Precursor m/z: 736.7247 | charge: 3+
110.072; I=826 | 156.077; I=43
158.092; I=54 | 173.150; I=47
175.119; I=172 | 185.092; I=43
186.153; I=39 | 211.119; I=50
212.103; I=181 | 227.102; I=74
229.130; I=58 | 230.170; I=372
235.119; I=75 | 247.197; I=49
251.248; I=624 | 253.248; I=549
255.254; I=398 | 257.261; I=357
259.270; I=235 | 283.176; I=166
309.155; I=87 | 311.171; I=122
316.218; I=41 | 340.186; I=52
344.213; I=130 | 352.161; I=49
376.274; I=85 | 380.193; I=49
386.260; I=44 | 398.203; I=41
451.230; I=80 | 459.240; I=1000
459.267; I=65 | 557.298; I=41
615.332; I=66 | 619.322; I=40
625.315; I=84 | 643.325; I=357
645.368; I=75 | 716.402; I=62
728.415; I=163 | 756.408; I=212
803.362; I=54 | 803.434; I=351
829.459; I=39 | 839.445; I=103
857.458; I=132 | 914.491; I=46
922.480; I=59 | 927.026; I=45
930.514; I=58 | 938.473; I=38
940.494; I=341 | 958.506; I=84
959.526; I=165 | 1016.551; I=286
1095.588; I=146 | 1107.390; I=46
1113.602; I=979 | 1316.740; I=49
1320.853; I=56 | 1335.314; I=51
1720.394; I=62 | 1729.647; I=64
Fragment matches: 175.119 is y1, 459.267 is y5, 645.368 is y7, 716.402 is y8, 803.434 is y9, 959.526 is y11, 1016.551 is y12, 1113.602 is y13, 344.213 is b1, 459.240 is b2, 643.325 is b4, 756.408 is b5, 857.458 is b6, 958.506 is b7, 158.092 is y1-NH3, 229.130 is y2-NH3, 1095.588 is y13-H2O, 839.445 is b6-H2O, 940.494 is b7-H2O, 316.218 is a1, 615.332 is a4, 728.415 is a5, 829.459 is a6, 930.514 is a7, 185.092 is int. PS, 212.103 is int. PGG, 235.119 is int. HP, 311.171 is int. PGGV, 398.203 is int. PGGVS, 110.072 is H immonium, 230.170 is cleaved tag
Match: [TMT6plex]-NDPSLTTHPGGVSASVAAAAR
Confidence: very strong, 99%
Modified residues: a TMT 6/10/11-plex tag on the N-terminus; Molecular formula: C90[13C]4H155N28[15N]O32; Precursor mass error: +1.1 ppm; Share of listed intensity explained: 64%; Bond coverage: 14 of 20; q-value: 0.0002; Taxon: Pisum sativum; Precursor neutral mass: 2207.152 Da

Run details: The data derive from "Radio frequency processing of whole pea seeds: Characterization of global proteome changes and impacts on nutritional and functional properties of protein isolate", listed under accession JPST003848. Sample from Lathyrus oleraceus subsp. oleraceus. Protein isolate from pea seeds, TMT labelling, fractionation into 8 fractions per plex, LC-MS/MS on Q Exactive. Enzyme used for proteolysis: trypsin. Instrument used: Q Exactive.